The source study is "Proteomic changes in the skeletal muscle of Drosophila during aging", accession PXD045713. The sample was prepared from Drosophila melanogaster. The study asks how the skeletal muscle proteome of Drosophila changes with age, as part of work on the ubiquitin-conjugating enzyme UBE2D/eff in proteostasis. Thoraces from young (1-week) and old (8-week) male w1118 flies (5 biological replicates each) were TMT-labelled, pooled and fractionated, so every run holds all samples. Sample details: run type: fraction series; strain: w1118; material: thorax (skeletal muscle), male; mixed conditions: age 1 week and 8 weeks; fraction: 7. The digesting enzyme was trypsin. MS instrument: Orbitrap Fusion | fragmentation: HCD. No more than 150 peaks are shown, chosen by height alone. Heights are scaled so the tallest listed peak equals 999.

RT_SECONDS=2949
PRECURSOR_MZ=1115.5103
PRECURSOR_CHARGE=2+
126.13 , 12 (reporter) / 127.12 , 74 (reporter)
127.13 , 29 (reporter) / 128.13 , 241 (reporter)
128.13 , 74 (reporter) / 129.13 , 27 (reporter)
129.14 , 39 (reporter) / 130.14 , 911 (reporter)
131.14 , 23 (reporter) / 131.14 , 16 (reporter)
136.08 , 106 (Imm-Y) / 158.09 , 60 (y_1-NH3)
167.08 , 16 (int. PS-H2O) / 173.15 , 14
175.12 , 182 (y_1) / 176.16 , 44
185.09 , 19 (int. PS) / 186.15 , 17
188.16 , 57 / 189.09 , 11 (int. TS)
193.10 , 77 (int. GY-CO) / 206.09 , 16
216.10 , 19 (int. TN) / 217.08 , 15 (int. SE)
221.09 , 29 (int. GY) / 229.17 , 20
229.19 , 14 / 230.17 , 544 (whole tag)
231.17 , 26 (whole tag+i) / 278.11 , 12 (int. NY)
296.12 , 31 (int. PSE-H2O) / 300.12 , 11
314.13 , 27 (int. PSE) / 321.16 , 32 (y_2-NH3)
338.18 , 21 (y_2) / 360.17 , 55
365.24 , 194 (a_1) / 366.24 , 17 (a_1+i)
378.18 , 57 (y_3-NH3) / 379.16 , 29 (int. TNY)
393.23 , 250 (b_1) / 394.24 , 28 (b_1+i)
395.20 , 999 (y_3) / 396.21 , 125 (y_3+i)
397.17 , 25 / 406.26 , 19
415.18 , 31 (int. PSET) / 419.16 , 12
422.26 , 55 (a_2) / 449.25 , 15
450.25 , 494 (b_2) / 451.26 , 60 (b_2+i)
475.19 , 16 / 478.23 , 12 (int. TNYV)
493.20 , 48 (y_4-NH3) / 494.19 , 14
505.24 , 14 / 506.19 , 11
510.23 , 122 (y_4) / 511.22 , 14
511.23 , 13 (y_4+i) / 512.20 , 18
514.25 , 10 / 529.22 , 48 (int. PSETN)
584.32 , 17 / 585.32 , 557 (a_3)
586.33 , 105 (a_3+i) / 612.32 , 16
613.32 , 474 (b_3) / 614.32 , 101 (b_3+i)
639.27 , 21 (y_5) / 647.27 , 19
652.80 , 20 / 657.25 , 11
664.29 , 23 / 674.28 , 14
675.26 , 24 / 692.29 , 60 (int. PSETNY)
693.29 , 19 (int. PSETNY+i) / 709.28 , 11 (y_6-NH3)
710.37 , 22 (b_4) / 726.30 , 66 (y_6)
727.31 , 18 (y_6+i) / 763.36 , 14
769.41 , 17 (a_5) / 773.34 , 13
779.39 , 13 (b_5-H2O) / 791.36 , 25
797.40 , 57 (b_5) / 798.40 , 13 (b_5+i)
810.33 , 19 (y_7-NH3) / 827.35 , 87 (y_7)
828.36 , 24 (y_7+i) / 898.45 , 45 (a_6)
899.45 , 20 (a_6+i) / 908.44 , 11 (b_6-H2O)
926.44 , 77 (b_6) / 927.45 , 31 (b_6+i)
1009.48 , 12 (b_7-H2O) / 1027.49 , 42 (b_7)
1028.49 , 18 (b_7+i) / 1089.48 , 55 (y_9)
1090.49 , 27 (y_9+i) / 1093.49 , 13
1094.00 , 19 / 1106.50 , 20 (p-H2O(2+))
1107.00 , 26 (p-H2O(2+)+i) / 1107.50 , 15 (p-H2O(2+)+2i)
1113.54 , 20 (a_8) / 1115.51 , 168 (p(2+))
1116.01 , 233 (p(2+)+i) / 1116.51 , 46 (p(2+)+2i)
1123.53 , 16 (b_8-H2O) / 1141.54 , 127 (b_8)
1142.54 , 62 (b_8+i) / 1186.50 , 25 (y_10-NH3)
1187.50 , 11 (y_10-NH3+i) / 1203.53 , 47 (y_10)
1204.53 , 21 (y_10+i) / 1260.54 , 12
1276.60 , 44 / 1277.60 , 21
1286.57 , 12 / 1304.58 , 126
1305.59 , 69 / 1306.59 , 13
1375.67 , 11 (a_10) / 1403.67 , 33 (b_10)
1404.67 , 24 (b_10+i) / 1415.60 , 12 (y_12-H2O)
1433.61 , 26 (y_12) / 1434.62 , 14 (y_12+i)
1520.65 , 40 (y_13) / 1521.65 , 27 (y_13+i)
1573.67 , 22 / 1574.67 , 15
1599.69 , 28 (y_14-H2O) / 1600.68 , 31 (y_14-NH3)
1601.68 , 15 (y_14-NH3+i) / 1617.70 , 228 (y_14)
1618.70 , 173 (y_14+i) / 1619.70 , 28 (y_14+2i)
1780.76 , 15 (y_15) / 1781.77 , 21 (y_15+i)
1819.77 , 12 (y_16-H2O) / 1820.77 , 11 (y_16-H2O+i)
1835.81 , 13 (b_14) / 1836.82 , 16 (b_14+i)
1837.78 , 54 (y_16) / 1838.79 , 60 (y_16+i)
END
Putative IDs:
- (tmt)-YGYPSETNYVTSEDGYR | 0.99
PTMs: a TMT 6/10/11-plex tag on the N-terminus | Calculated monoisotopic mass: 2229.0065 Da | Cleavages seen: 15 of 16 | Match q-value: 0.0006 | Residues whose order the peaks leave open: Y9-V10